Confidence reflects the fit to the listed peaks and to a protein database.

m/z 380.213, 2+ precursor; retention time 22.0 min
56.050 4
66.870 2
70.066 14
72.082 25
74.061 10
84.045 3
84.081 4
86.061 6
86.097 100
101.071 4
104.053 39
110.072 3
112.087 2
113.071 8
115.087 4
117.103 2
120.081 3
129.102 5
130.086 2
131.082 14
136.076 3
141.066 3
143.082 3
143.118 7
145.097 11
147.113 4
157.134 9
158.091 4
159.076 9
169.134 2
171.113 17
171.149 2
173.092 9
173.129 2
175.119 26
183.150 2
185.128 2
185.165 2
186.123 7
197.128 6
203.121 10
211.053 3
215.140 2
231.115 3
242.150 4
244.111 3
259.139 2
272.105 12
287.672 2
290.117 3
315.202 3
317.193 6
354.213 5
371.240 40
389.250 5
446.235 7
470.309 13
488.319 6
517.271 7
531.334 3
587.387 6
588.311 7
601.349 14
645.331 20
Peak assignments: immonium P = 70.066; immonium V = 72.082; immonium T = 74.061; immonium M = 104.053; immonium R-NH3 = 112.087; a2 = 131.082; b2-H2O = 141.066; y1-NH3 = 158.091; b2 = 159.076; y1 = 175.119; b3-H2O = 272.105; b3 = 290.117; y3-NH3 = 354.213; y3 = 371.240; y4 = 470.309; y5 = 601.349
Rank 1: GTMVPVR
How sure: 0.98
Theoretical neutral mass: 758.4109 Da
Bond coverage: 4 of 6
From protein: Methionine--tRNA ligase (metG, Q1D8K2)
Residues: 337-343
Order taken from the database: G1-T2, P5-V6

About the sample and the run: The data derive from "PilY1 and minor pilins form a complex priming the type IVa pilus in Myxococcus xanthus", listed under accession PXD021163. Species sampled: Myxococcus xanthus DK 1622. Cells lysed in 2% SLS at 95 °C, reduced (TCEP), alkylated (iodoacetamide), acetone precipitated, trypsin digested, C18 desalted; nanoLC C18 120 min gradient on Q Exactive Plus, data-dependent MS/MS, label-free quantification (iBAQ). Sample details: strain: DK1622 derivative. The peptides come from proteins digested with trypsin.